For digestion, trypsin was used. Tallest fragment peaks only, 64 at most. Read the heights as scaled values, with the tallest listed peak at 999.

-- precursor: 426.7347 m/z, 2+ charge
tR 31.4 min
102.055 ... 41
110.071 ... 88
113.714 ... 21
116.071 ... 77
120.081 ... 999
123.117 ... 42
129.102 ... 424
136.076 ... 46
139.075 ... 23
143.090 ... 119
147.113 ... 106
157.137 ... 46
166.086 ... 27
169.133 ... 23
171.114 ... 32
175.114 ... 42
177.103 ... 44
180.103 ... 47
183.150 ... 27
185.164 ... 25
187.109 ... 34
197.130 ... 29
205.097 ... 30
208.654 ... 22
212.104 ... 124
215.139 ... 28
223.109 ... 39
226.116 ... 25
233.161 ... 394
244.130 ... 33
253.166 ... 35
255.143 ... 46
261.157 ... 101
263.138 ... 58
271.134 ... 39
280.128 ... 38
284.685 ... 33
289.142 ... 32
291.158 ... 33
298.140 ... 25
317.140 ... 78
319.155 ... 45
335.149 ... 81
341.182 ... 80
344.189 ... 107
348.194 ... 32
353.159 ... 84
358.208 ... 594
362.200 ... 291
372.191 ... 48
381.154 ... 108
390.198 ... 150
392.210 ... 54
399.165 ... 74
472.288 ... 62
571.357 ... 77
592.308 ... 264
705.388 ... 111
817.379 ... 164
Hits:
#1 FLSFPNK (0.95)
Precursor mass error: +0.8 ppm
Intensity explained: 56%
Cleavages seen: 6 of 6
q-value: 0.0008
Ion assignments:
102.055 ... 41 [n/a]
110.071 ... 88 [n/a]
113.714 ... 21 [n/a]
116.071 ... 77 [n/a]
120.081 ... 999 [immonium F]
123.117 ... 42 [n/a]
129.102 ... 424 [y1-H2O]
136.076 ... 46 [n/a]
139.075 ... 23 [n/a]
143.090 ... 119 [n/a]
147.113 ... 106 [y1]
157.137 ... 46 [n/a]
166.086 ... 27 [n/a]
169.133 ... 23 [n/a]
171.114 ... 32 [n/a]
175.114 ... 42 [n/a]
177.103 ... 44 [n/a]
180.103 ... 47 [n/a]
183.150 ... 27 [n/a]
185.164 ... 25 [n/a]
187.109 ... 34 [n/a]
197.130 ... 29 [n/a]
205.097 ... 30 [n/a]
208.654 ... 22 [n/a]
212.104 ... 124 [int(PN)]
215.139 ... 28 [n/a]
223.109 ... 39 [n/a]
226.116 ... 25 [n/a]
233.161 ... 394 [a2]
244.130 ... 33 [y2-NH3]
253.166 ... 35 [n/a]
255.143 ... 46 [n/a]
261.157 ... 101 [b2]
263.138 ... 58 [n/a]
271.134 ... 39 [n/a]
280.128 ... 38 [n/a]
284.685 ... 33 [n/a]
289.142 ... 32 [n/a]
291.158 ... 33 [n/a]
298.140 ... 25 [n/a]
317.140 ... 78 [n/a]
319.155 ... 45 [n/a]
335.149 ... 81 [n/a]
341.182 ... 80 [y3-NH3]
344.189 ... 107 [y6-H2O^2]
348.194 ... 32 [b3]
353.159 ... 84 [n/a]
358.208 ... 594 [y3]
362.200 ... 291 [n/a]
372.191 ... 48 [n/a]
381.154 ... 108 [n/a]
390.198 ... 150 [n/a]
392.210 ... 54 [n/a]
399.165 ... 74 [n/a]
472.288 ... 62 [n/a]
571.357 ... 77 [n/a]
592.308 ... 264 [b5]
705.388 ... 111 [y6]
817.379 ... 164 [n/a]